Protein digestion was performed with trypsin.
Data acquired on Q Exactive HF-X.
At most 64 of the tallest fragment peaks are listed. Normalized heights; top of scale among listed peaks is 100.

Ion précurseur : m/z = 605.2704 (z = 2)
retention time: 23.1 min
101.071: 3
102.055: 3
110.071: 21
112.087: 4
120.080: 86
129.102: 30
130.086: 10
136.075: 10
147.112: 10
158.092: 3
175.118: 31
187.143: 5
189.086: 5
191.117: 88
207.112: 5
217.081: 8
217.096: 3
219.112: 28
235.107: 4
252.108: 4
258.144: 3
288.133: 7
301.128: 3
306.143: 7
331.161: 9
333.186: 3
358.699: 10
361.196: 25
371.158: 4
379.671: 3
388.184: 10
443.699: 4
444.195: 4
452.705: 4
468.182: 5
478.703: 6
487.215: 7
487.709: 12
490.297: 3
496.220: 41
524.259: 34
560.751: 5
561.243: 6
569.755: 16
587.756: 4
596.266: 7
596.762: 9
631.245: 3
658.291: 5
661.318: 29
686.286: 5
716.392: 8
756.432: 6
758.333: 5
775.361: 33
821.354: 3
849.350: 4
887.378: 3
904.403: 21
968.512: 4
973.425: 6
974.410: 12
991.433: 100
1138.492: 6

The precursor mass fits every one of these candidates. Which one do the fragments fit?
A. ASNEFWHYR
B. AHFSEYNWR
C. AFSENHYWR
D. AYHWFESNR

C, namely AFSENHYWR. Counting the matched b and y ions gives 5 for A, 5 for B, 17 for C and 4 for D.

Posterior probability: 90%
Peaks accounted for: 991.433 y(7); 191.117 a(2); 120.080 Imm-F; 496.220 y(7)^2; 524.259 y(3); 775.361 y(5); 175.118 y(1); 661.318 y(4); 219.112 b(2); 361.196 y(2); 904.403 y(6); 110.071 Imm-H; 569.755 y(8)^2; 974.410 y(7)-17; 487.709 y(7)-17^2; 388.184 y(5)^2; 136.075 Imm-Y; 596.762 precursor-17^2; 331.161 y(4)^2; 217.081 internal SE; 306.143 b(3); 288.133 b(3)-18; 487.215 y(7)-18^2; 596.266 precursor-18^2; 973.425 y(7)-18; 561.243 y(8)-17^2; 1138.492 y(8); 758.333 y(5)-17; 189.086 internal SE-28; 658.291 a(6); 560.751 y(8)-18^2; 207.112 internal FS-28; 686.286 b(6); 468.182 internal SENH; 452.705 y(6)^2; 444.195 y(6)-17^2; 112.087 Imm-R-17; 443.699 y(6)-18^2; 235.107 internal FS; 252.108 internal NH; 849.350 b(7); 821.354 a(7); 102.055 Imm-E; 379.671 y(5)-17^2; 158.092 y(1)-17; 301.128 internal HY; 217.096 internal FS-18; 887.378 y(6)-17